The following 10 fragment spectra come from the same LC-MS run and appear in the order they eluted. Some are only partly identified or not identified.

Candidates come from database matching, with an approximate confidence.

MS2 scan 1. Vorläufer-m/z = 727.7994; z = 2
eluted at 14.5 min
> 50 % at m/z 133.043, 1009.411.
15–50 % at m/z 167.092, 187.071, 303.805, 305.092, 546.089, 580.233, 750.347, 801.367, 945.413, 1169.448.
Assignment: EGVC[+57.0215]GSDGLNM[+15.9949]N[+0.9840]GK [65%]; else EGVC[+57.0215]GSDGLN[+0.9840]M[+15.9949]NGK [25%]
Observed mass: 1453.584 Da
Ions assigned (best match):
ion	m/z
y10	1009.411
immonium C(cam)	133.043
b2	187.071
y7	750.347
y5	580.233
y11	1169.448
y8-CH4SO	801.367
internal C[+57.0215]GS	305.092

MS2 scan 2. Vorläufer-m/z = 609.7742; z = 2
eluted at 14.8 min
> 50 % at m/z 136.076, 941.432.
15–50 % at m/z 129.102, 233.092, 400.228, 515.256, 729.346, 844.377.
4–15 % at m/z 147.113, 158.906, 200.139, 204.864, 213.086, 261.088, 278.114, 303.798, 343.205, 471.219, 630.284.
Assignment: YNPDVDD[+57.0215]APR [65%]; else something else [35%]
Observed mass: 1217.534 Da
Ions assigned:
ion	m/z
y8	941.432
immonium Y	136.076
y7	844.377
y6	729.346
y4	515.256
y3	343.205
b2-NH3	261.088
y5	630.284
y8 2+	471.219
b2	278.114
internal PD	213.086

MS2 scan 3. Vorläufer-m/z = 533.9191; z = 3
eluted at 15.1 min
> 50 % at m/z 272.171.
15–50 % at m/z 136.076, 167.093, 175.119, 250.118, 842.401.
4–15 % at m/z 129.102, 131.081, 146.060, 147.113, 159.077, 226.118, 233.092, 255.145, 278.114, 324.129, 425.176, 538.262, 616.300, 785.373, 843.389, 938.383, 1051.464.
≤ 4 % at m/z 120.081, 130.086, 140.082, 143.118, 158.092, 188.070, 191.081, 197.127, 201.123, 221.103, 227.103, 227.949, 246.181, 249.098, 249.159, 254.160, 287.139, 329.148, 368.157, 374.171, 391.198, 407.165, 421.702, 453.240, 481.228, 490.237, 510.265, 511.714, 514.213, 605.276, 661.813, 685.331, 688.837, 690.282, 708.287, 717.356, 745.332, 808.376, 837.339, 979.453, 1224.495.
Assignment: NYLTEHPEATD[+57.0215]PR [70%]; else something else [30%]
Observed mass: 1598.735 Da
Ions assigned:
ion	m/z
y2	272.171
a2	250.118
immonium Y	136.076
y1	175.119
y7	842.401
y2-NH3	255.145
y5	616.300
b2	278.114
y10 2+	605.276
y7 2+	421.702
y8-H2O 2+	481.228
b3	391.198
y2-H2O	254.160
y1-NH3	158.092
y8	979.453
internal TEH	368.157
y8 2+	490.237
y11 2+	661.813
internal PE	227.103
b3-NH3	374.171

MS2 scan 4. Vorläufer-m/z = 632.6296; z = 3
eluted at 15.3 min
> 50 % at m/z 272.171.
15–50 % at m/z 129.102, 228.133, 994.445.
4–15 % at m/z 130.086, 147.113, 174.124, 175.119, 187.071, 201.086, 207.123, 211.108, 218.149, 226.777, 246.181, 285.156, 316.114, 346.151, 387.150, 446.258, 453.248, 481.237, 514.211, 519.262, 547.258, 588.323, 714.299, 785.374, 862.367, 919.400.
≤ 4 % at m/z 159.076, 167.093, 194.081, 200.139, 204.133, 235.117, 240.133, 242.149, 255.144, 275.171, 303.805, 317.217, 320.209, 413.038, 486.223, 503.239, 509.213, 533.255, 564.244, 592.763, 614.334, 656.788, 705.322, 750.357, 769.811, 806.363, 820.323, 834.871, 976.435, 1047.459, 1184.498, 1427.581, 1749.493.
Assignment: VQIQDAGHQVD[+57.0215]DAEDAK [35%]; else VQIQDAGHQVDD[+57.0215]AEDAK [35%]; else something else [30%]
Observed mass: 1894.867 Da
Ions assigned (best match):
ion	m/z
y1-H2O	129.102
b2	228.133
y1	147.113
y2	218.149
internal DAE	316.114
internal VD[+57.0215]D	387.150
y1-NH3	130.086
b2-NH3	211.108
y8	919.400
y13 2+	714.299
y15 2+	834.871
y10 2+	592.763
y5	533.255
y3 2+	167.093
y7	820.323
y13	1427.581
a2	200.139
y10	1184.498
y14-NH3 2+	769.811
y12 2+	656.788
y9	1047.459

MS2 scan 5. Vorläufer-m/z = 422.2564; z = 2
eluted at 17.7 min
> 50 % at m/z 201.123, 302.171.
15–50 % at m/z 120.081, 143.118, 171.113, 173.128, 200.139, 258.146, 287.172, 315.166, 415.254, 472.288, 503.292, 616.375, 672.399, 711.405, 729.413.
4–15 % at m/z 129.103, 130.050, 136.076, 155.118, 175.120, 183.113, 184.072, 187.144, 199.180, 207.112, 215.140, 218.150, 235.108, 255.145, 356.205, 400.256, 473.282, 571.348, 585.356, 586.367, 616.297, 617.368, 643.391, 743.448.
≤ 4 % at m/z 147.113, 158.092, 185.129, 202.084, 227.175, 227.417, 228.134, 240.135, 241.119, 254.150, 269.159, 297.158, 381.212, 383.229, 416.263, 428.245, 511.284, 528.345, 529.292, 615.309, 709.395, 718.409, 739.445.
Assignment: EKLANLR [25%]; else something else [75%]
Observed mass: 842.498 Da
Ions assigned:
ion	m/z
b2	258.146
y1	175.120
y5	586.367
y4	473.282
b2-NH3	241.119
y1-NH3	158.092
b2-H2O	240.135

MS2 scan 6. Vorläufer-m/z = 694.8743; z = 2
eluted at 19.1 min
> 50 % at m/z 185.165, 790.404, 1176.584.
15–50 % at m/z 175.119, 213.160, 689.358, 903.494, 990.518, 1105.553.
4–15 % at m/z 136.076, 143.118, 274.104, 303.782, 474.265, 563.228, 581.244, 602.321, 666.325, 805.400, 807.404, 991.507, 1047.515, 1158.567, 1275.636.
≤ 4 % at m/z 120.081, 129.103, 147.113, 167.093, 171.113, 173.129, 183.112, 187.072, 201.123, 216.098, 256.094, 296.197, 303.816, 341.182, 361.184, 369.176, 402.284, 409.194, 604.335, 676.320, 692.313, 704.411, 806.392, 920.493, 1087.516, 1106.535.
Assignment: LVADSITSQLE[+57.0215]R [90%]
PTMs: carbamidomethylation on E11; Share of listed intensity explained: 82%; Backbone bonds with an ion: 11 of 11; Observed mass: 1387.734 Da
Ions assigned:
ion	m/z
y10	1176.584
y6	790.404
a2	185.165
y8	990.518
y9	1105.553
b2	213.160
y7	903.494
y5	689.358
y1	175.119
internal VA-CO	143.118
y3	474.265
y10-H2O	1158.567
y4	602.321
internal ADS	274.104
y11	1275.636
internal VA	171.113
y9-H2O	1087.516
internal SI	201.123
internal SI-CO	173.129
y2	361.184
internal SQ	216.098
internal AD	187.072
internal ADS-H2O	256.094
internal SI-H2O	183.112

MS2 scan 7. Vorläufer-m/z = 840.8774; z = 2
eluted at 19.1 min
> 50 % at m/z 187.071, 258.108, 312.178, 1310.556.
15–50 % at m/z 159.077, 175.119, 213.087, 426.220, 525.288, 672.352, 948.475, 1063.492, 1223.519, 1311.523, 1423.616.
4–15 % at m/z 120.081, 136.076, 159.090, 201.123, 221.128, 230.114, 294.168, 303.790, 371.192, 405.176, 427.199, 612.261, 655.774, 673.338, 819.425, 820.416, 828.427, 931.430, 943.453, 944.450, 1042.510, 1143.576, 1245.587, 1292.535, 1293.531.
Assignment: DAALSC[+57.0215]DQ[+0.9840]FFVNHR [70%]; else DAALSC[+57.0215]DQFFVN[+0.9840]HR [15%]
Observed mass: 1679.740 Da
Ions assigned (best match):
ion	m/z
b3	258.108
b2	187.071
y10	1310.556
y2	312.178
y9	1223.519
y7	948.475
y1	175.119
a2	159.077
y8	1063.492
y5	672.352
y3	426.220
y4	525.288
a3	230.114
internal LS	201.123
y6	819.425
b4	371.192
y10 2+	655.774
y10-NH3	1293.531
y10-H2O	1292.535
y9 2+	612.261
y7-NH3	931.430
y2-H2O	294.168
immonium F	120.081

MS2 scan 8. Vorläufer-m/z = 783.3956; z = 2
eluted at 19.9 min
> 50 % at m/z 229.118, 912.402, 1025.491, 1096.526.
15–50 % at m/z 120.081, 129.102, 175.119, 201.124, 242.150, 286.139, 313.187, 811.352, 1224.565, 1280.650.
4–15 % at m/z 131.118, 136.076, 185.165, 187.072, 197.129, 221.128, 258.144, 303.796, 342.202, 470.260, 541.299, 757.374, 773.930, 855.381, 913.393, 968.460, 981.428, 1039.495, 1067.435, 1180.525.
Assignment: VELQALTTSD[+57.0215]FER [45%]; else VELQALTTSDFE[+57.0215]R [30%]; else something else [25%]
Observed mass: 1564.777 Da
Ions assigned (best match):
ion	m/z
y9	1096.526
y7	912.402
b2	229.118
y8	1025.491
a2	201.124
y6	811.352
internal LQ	242.150
y1	175.119
internal LQA	313.187
immonium F	120.081
b5	541.299
b4	470.260
b3	342.202

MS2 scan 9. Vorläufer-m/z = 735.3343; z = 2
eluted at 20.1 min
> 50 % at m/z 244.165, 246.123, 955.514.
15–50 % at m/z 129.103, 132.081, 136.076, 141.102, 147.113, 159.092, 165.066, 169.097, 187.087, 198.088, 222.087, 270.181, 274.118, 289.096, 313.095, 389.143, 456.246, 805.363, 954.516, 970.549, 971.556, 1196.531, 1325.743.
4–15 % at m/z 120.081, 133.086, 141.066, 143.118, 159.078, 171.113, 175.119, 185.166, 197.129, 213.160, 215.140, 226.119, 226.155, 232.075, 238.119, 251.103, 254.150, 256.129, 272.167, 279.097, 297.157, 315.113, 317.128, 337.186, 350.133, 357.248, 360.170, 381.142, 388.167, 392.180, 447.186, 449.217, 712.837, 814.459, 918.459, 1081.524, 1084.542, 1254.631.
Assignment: SWDYLYE[+57.0215]PDPK [75%]; else something else [25%]
Observed mass: 1468.654 Da
Ions assigned:
ion	m/z
y2	244.165
a2	246.123
y4	456.246
b3	389.143
b2	274.118
y1-H2O	129.103
y9	1196.531
immonium Y	136.076
y1	147.113
y6	805.363
immonium W	159.092
y7	918.459
y2-H2O	226.155
y8	1081.524
internal YE[+57.0215]P	447.186
internal DYL	392.180

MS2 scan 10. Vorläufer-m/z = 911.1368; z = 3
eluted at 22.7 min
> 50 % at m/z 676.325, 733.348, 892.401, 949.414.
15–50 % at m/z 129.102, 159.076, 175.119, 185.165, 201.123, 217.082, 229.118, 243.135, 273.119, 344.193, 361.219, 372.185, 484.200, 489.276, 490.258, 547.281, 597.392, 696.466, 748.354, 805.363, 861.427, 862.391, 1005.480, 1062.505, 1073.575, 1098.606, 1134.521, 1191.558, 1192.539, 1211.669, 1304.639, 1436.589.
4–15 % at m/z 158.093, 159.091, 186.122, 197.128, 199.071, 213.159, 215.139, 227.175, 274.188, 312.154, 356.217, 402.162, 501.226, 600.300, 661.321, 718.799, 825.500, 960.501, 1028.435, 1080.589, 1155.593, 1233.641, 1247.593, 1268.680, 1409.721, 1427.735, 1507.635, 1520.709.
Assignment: KLIELVEESGISELEISEGEE[+57.0215]SVR [35%]; else KLIELVEESGISELEISEGE[+57.0215]ESVR [25%]; else KLIELVEESGISELE[+57.0215]ISEGEESVR [5%]; else KLIELVEESGISELEISE[+57.0215]GEESVR [5%]; else something else [30%]
Observed mass: 2730.389 Da
Ions assigned (best match):
ion	m/z
y8	949.414
y5	676.325
y6	733.348
y9	1062.505
y10	1191.558
b10	1098.606
y1	175.119
b6	696.466
y7	862.391
internal IE	243.135
y11	1304.639
internal ES	217.082
internal IS	201.123
y3	361.219
b11	1211.669
internal LV-CO	185.165
b5	597.392
internal VE	229.118
y3-NH3	344.193
y4	547.281
internal IE-CO	215.139
b13	1427.735
internal LV	213.159
internal ES-H2O	199.071
b7	825.500
y13	1520.709
y2	274.188
b10-H2O	1080.589
internal LI	227.175
y1-NH3	158.093
internal LIE	356.217

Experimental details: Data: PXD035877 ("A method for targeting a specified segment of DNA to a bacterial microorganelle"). The sample was sourced from Escherichia coli. The study repurposes the Citrobacter freundii propanediol utilisation (Pdu) microcompartment, expressed in Escherichia coli, to package a specified DNA segment via an engineered LacI repressor targeted into the shell lumen. Twin-Strep-tagged microcompartments were affinity-purified, separated by SDS-PAGE, and selected gel bands were analysed by mass spectrometry to identify shell proteins and the PduD(1-18)-LacI-EGFP fusion. The sample: strain: JW0336 (Keio collection, lacI deletion); material: affinity-purified Pdu microcompartments; treatment: L-arabinose induction; dose: 0.4% L-arabinose; time: 1 h induction; medium: M9 minimal medium with 0.2% glucose; extract: SDS-PAGE gel band tryptic digest; method: nanoLC C18, solariX XR FT-ICR, HCD MS/MS. Cleavage enzyme: trypsin. The experiment used HCD for fragmentation.